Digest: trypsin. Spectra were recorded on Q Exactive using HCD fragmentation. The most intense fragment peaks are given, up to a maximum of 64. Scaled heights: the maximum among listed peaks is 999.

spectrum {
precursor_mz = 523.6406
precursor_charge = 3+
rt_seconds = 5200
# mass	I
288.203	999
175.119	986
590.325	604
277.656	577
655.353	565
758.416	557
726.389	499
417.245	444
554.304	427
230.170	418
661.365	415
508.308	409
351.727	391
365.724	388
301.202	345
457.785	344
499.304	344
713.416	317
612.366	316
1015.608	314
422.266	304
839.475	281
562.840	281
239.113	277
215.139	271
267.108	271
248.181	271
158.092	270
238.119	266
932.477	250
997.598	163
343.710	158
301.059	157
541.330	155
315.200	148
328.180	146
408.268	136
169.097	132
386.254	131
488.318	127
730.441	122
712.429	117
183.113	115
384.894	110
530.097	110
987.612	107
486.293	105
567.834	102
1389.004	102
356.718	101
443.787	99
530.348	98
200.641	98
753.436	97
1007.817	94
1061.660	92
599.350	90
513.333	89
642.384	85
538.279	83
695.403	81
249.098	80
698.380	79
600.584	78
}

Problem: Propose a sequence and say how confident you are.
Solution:
1. [TMT6plex]-RTAATLATHELR: secure, 99%

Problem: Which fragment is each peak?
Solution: y2 288.20, y1 175.12, y4++ 277.66, y5 655.35, y6 726.39, y3 417.25, y4 554.30, tag ion 230.17, b8++ 508.31, b5++ 365.72, b7++ 457.79, b8-H2O++ 499.30, b5-NH3 713.42, b4-NH3 612.37, b8 1015.61, b6++ 422.27, y7 839.48, internal TH 239.11, internal TL 215.14, internal HE 267.11, y1-NH3 158.09, b8-H2O 997.60, b3-NH3 541.33, b4++ 315.20, y5++ 328.18, b5 730.44, b5-H2O 712.43, a8 987.61, b9-H2O++ 567.83, b5-H2O++ 356.72, internal HE-H2O 249.10

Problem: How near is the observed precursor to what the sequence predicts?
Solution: Compared with the calculated m/z (523.6405), the error amounts to +0.2 ppm.

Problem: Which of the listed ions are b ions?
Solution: b4, b5, b6, b7 and b8.

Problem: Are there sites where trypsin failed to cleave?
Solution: It contains 1, located after R1.

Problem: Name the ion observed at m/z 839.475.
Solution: The ion y7 gives the peak at m/z 839.475; it corresponds to the last 7 residues (LATHELR), charge 1+.